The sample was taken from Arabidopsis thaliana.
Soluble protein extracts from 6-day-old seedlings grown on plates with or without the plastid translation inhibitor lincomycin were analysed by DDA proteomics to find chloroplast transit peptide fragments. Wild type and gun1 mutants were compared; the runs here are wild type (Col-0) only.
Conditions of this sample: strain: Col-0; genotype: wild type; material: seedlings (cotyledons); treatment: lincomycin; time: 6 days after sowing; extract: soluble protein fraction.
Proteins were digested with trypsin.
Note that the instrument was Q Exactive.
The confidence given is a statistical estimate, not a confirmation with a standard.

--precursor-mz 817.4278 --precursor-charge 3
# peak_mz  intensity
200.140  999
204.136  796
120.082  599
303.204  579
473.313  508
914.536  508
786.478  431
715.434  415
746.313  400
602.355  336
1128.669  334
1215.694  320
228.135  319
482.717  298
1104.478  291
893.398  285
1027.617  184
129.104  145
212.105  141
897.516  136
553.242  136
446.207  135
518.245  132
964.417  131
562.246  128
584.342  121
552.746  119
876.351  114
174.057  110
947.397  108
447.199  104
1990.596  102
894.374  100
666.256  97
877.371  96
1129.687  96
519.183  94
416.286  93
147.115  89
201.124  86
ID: NIW(diox)ANDFAASLSTLQALEGIVGK (fairly confident, 90%)
PTMs: dioxidation on W3
Theoretical neutral mass: 2449.2489 Da
Explained intensity: 84%
Bond coverage: 17 of 22
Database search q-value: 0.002
Measured neutral mass: 2449.262 Da
Order not shown by the fragments: N1-I2, A4-D6, A9-L11
Interpreted peaks: F immonium (120.082), y1-H2O (129.104), y1 (147.115), a2 (200.140), int SL (201.124), y2 (204.136), b2 (228.135), y3 (303.204), y4 (416.286), b3 (446.207), y5 (473.313), int W(diox)AND (519.183), y6-H2O (584.342), y6 (602.355), y7 (715.434), b6 (746.313), y8 (786.478), b7-NH3 (876.351), b7 (893.398), y9-NH3 (897.516), y9 (914.536), b8-NH3 (947.397), b8 (964.417), y10 (1027.617), b10-H2O (1104.478), y11 (1128.669), y12 (1215.694)